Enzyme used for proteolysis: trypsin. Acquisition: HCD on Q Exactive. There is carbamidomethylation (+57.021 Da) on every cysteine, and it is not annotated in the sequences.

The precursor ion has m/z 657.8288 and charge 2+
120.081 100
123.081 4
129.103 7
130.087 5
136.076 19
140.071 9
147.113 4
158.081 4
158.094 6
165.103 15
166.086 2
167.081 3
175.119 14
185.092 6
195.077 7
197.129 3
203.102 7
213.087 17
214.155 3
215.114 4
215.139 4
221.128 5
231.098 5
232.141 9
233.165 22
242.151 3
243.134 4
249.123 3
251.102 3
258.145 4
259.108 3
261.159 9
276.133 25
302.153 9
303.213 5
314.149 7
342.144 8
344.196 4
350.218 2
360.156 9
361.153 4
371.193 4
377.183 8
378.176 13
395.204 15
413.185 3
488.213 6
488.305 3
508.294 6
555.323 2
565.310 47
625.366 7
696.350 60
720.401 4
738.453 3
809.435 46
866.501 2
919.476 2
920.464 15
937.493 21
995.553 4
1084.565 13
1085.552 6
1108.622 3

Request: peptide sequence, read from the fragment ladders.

The precursor appears at m/z 657.8288 with charge 2+; its neutral mass is 1313.643 Da.

Starting from water plus a proton (19.018), the y series reads from the C-terminus:
y1 175.119: +156.101 = R
y2 232.141: +57.022 = G
y3 395.204: +163.063 = Y
y5 565.310: +170.106 = a mass that would fit A + V, or G + L/I
y6 696.350: +131.040 = M
y7 809.435: +113.085 = L/I
y8 937.493: +128.058 = Q
y9 1084.565: +147.072 = F
End of the y ladder to MH+: 230.09 = a mass that would fit E + T

b series, N-terminal residue first, counted from a proton (1.007):
b2 231.098: +230.091 = a mass that would fit E + T, or M + V
b(n) 920.464: +689.366 = residues not identified by this step
Final b -> MH+ less water: 376.18 = residues not identified by this step

Putting the steps together: [230.091 Da]FQLM[170.106 Da]YGR. This is not a full sequence. L = Leu or Ile.

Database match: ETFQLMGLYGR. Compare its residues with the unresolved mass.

ET weighs 230.090, for the gap of 230.091.
GL weighs 170.106, for the gap of 170.106.
The whole peptide comes to 1313.644 Da, against 1313.643 measured.

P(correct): 99%
Assignments: Imm-F at 120.081, y6 at 696.350, y5 at 565.310, y7 at 809.435, internal FQ at 276.133, y8 at 937.493, Imm-Y at 136.076, b2-H2O at 213.087, b8 at 920.464, y3 at 395.204, y1 at 175.119, y9 at 1084.565, y3-NH3 at 378.176, y2 at 232.141, b3-H2O at 360.156, internal LMG at 302.153, internal TFQ at 377.183, a2 at 203.102, y1-NH3 at 158.094, b4-H2O at 488.213, internal TF-CO at 221.128, b2 at 231.098, y2-NH3 at 215.114, internal QL at 242.151, internal TF at 249.123, internal QL-CO at 214.155